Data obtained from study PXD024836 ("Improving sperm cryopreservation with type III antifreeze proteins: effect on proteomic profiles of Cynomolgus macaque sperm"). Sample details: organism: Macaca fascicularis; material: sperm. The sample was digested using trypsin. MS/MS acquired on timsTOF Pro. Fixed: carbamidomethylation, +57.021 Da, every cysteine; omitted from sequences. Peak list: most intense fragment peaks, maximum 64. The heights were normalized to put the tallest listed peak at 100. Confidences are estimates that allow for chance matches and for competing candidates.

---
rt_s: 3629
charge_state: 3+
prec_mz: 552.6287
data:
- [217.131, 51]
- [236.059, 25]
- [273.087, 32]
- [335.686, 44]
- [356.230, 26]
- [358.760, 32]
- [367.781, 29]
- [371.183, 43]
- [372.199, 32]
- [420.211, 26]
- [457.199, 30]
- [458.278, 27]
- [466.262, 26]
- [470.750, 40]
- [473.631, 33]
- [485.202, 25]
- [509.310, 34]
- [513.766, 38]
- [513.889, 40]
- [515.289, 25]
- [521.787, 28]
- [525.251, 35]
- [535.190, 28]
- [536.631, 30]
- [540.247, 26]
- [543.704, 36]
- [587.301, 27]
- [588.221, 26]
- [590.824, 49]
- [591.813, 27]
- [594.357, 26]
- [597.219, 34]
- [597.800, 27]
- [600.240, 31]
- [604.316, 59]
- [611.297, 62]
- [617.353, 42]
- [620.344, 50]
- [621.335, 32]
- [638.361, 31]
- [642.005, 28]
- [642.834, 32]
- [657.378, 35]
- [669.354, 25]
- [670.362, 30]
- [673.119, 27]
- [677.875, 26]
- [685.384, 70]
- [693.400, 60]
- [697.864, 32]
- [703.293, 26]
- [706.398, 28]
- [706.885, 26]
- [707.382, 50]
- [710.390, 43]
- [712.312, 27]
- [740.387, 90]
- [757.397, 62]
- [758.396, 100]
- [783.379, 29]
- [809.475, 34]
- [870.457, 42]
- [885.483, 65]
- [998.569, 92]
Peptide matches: no confident match